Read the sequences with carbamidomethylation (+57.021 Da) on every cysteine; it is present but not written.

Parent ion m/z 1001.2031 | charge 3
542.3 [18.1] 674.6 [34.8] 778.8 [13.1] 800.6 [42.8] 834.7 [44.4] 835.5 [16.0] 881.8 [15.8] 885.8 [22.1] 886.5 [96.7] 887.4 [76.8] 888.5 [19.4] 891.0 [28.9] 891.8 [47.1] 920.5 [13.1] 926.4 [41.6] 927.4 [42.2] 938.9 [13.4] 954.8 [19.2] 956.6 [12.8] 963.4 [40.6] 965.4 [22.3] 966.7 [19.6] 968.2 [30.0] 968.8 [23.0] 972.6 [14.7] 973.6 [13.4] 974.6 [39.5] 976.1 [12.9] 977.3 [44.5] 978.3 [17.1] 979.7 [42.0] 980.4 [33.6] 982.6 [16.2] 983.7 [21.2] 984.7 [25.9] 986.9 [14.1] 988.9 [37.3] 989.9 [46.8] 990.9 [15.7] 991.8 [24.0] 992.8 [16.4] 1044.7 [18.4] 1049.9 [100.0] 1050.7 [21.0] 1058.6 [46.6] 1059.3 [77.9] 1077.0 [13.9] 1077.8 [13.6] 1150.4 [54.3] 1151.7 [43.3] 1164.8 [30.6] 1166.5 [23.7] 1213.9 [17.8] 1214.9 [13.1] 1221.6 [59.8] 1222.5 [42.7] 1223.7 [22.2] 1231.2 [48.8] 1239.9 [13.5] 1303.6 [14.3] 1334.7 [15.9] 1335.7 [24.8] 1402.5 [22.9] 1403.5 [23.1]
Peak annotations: 1049.9: y9 or b18-H2O²⁺ | 886.5: y8 | 1221.6: y11 | 1150.4: y10 | 1058.6: b18²⁺ | 977.3: b17²⁺ | 834.7: b14²⁺ | 800.6: y14²⁺ | 1222.5: y11 13C | 926.4: b16²⁺ | 963.4: y17²⁺ | 674.6: y6 | 1164.8: b20²⁺ | 891.0: b15²⁺ | 1166.5: y20²⁺ | 542.3: b5 | 1334.7: y12
Interpretation: LTDLVKEYDLIVHQLATYPDVNNSIK
Confidence in the match: 90%
Molecular formula: C136H217N33O43
Calculated mass: 3000.5808 Da
Source protein: Vacuolar protein sorting-associated protein 26A (Vps26a, P40336)
Position in protein: 140-165
Neutral mass: 3000.587 Da

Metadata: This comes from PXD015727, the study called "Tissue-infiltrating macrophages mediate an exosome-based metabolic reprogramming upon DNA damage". Biological source: Mus musculus. Digestion of the proteins employed trypsin. Spectra were acquired on LTQ Orbitrap. Expect fragment mass errors of up to 0.5 m/z.